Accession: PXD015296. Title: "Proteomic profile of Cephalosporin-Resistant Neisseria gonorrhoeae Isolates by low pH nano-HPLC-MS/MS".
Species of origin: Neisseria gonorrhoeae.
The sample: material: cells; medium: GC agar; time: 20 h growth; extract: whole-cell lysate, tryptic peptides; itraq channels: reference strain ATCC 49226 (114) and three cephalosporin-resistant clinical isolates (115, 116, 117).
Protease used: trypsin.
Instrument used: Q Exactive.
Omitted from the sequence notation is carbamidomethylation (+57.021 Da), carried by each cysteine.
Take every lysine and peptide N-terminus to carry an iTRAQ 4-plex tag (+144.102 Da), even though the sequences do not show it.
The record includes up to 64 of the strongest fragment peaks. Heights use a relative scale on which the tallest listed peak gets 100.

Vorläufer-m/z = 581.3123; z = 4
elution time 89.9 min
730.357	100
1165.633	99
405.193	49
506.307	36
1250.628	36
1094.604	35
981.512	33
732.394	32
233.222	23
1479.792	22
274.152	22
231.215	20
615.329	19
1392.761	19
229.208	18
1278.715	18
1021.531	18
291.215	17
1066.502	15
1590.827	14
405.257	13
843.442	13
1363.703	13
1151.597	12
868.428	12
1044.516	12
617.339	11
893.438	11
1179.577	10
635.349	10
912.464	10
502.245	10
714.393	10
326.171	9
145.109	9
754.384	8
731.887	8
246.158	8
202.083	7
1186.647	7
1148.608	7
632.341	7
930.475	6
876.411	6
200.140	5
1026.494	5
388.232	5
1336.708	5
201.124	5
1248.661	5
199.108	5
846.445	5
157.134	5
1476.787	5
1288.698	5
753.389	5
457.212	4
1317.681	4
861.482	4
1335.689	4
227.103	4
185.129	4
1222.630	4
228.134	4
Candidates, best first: none found
Neutral mass: 2321.220 Da